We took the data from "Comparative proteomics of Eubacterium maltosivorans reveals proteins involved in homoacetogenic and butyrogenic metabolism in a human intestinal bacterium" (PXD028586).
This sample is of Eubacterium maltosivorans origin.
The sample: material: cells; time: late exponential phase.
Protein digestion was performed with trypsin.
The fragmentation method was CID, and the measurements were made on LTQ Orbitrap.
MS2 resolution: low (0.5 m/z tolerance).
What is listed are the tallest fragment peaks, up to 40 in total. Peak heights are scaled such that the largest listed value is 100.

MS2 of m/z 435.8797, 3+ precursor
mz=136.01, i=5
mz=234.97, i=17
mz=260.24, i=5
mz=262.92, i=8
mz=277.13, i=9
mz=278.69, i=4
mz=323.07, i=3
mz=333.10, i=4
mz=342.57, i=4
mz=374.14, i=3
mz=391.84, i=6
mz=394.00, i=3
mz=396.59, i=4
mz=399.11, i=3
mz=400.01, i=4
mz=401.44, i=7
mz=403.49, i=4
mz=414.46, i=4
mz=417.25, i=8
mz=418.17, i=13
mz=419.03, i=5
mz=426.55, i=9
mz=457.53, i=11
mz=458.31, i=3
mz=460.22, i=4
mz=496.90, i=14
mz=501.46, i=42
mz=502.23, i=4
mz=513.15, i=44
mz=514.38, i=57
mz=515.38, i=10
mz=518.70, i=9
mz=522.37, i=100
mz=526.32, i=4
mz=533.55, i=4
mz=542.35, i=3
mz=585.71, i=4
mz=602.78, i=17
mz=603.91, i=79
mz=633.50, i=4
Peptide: VYEIHDM(ox)GIGR (90%)
Theoretical neutral mass: 1304.6183 Da; Bonds covered: 4 of 10; Protein: Alkyl hydroperoxide reductase C (ahpC, A0A4P9CA12); Protein's organism: Eubacterium maltosivorans; Order not fixed by the main ion series: H5-R11
Marked peaks: {"y7++": 401.44, "y8++ +I": 457.53, "y9++ +E": 522.37, "y10++ +Y": 603.91, "b2 +VY": 262.92, "b3-H2O": 374.14, "immonium Y": 136.01}